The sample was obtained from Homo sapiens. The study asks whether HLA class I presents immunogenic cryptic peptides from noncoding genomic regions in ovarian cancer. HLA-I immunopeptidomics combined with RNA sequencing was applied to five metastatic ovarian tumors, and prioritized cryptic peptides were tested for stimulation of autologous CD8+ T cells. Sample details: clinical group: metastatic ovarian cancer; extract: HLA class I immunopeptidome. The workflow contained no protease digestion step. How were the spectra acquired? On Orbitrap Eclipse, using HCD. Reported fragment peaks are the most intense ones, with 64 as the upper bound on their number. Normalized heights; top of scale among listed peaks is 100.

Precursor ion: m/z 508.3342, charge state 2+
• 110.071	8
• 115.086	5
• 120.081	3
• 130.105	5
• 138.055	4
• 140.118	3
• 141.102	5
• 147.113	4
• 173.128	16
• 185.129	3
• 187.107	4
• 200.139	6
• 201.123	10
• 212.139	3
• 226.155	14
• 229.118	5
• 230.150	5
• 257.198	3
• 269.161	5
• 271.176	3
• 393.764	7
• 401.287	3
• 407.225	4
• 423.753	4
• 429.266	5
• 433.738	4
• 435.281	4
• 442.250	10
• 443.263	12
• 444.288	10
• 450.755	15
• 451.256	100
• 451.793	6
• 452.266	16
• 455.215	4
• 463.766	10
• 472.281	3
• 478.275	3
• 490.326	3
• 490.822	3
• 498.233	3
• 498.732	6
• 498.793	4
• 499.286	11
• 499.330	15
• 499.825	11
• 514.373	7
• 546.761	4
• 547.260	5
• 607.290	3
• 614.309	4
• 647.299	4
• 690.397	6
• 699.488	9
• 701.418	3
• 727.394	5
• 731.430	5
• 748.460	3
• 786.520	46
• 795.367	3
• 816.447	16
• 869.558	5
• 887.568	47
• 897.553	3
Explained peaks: 401.287 [y3 +RLL], 514.373 [y4 +I], 699.488 [y6 +GK], 786.520 [y7 +S], 393.764 [y7^2+], 887.568 [y8 +T], 444.288 [y8^2+], 230.150 [b2 +KT], 869.558 [y8-H2O], 435.281 [y8-H2O^2+], 212.139 [b2-H2O], 499.330 [prec-H2O^2+], 499.825 [prec-NH3^2+]
Rank 1: KTSGKIRLL
Probability: 0.99
Monoisotopic mass: 1014.6550 Da
Precursor error: -1.1 ppm
Share of listed intensity explained: 31%
Bond coverage: 5 of 8
Source protein: E3 SUMO-protein ligase RanBP2 (RANBP2, P49792)
Position in protein: 1225-1233
Protein's organism: Homo sapiens
Observed mass: 1014.654 Da
Residues the ladder does not order: G4-K5, R7-L9